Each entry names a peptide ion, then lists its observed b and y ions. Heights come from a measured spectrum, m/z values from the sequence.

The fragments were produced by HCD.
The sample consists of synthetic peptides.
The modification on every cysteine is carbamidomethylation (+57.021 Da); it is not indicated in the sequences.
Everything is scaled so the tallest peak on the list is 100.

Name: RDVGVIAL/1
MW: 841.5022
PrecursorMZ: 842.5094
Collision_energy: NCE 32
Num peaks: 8
203.139 8 y(2)
272.135 100 b(2)
316.223 8 y(3)
371.204 37 b(3)
428.225 22 b(4)
527.294 50 b(5)
640.378 48 b(6)
711.415 82 b(7)

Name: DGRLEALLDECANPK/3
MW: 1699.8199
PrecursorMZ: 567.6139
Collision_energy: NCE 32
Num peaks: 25
147.113 4 y(1)
244.166 28 y(2)
286.145 1 b(5)^2+
295.142 2 y(5)^2+
321.664 4 b(6)^2+
329.157 2 b(3)
358.208 12 y(3)
359.663 1 y(6)^2+
378.206 4 b(7)^2+
417.177 1 y(7)^2+
429.246 14 y(4)
434.748 1 b(8)^2+
442.241 2 b(4)
473.719 2 y(8)^2+
492.261 1 b(9)^2+
571.283 16 b(5)
589.276 27 y(5)
642.321 63 b(6)
718.319 25 y(6)
755.405 100 b(7)
833.346 66 y(7)
868.489 14 b(8)
946.430 17 y(8)
983.516 9 b(9)
1112.558 3 b(10)

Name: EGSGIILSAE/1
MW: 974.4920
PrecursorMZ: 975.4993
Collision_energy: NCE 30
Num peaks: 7
148.060 12 y(1)
219.098 12 y(2)
306.130 23 y(3)
331.125 32 b(4)
444.209 100 b(5)
557.293 55 b(6)
670.377 14 b(7)

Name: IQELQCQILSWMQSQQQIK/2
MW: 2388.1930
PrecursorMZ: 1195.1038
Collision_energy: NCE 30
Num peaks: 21
147.113 8 y(1)
242.150 77 b(2)
260.197 11 y(2)
371.193 99 b(3)
388.255 13 y(3)
484.277 31 b(4)
516.314 21 y(4)
612.335 20 b(5)
731.405 59 y(6)
772.366 29 b(6)
859.463 41 y(7)
900.424 32 b(7)
990.504 78 y(8)
1013.508 32 b(8)
1126.593 3 b(9)
1176.583 50 y(9)
1263.615 100 y(10)
1376.699 70 y(11)
1489.783 23 y(12)
1617.842 10 y(13)
1777.872 11 y(14)

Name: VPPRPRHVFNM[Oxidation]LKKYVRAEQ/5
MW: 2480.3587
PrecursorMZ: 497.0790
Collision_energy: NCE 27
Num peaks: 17
147.076 100 y(1)
197.128 21 b(2)
352.222 7 b(6)^2+
400.896 14 b(10)^3+
420.751 14 b(7)^2+
470.285 7 b(8)^2+
503.257 14 y(4)
511.293 7 y(8)^2+
543.820 21 b(9)^2+
573.000 14 b(14)^3+
600.841 79 b(10)^2+
602.326 14 y(5)
698.374 7 y(11)^2+
730.901 14 b(12)^2+
765.389 14 y(6)
794.948 7 b(13)^2+
893.484 7 y(7)

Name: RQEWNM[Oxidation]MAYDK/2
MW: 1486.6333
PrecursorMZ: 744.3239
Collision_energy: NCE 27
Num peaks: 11
147.113 60 y(1)
262.140 100 y(2)
414.210 20 b(3)
425.203 80 y(3)
431.187 60 b(6)^2+
496.240 40 y(4)
861.367 20 b(6)
992.408 20 b(7)
1063.445 60 b(8)
1226.508 40 b(9)
1341.535 40 b(10)

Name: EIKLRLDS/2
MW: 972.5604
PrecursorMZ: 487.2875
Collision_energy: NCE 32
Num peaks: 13
106.050 5 y(1)
221.077 6 y(2)
243.134 6 b(2)
366.224 34 y(6)^2+
377.253 3 b(6)^2+
422.766 15 y(7)^2+
434.766 36 b(7)^2+
490.262 34 y(4)
603.346 85 y(5)
640.414 2 b(5)
731.441 100 y(6)
844.525 5 y(7)
868.525 2 b(7)

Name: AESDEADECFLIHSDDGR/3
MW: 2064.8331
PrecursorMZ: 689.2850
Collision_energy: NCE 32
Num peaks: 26
175.119 15 y(1)
201.087 76 b(2)
232.140 55 y(2)
288.119 8 b(3)
343.646 12 y(6)^2+
347.167 23 y(3)
403.146 13 b(4)
456.730 4 y(8)^2+
462.194 9 y(4)
530.265 5 y(9)^2+
532.189 4 b(5)
549.226 45 y(5)
610.280 16 y(10)^2+
674.801 20 y(11)^2+
686.285 100 y(6)
732.315 32 y(12)^2+
767.833 39 y(13)^2+
799.369 51 y(7)
832.354 22 y(14)^2+
889.868 13 y(15)^2+
912.453 31 y(8)
933.384 42 y(16)^2+
1059.522 20 y(9)
1219.552 11 y(10)
1348.595 4 y(11)
1463.622 7 y(12)

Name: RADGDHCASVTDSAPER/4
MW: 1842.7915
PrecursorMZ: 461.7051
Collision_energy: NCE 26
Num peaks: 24
175.119 10 y(1)
201.111 27 y(3)^2+
236.629 3 y(4)^2+
304.162 6 y(2)
324.131 2 b(9)^3+
343.172 2 b(3)
390.837 5 b(11)^3+
401.214 100 y(3)
406.659 8 b(7)^2+
442.177 18 b(8)^2+
472.251 13 y(4)
485.693 40 b(9)^2+
515.221 4 b(5)
535.228 17 b(10)^2+
559.283 20 y(5)
585.751 11 b(11)^2+
643.265 33 b(12)^2+
652.280 4 b(6)
674.310 16 y(6)
686.781 16 b(13)^2+
722.299 1 b(14)^2+
775.358 2 y(7)
812.310 2 b(7)
883.348 2 b(8)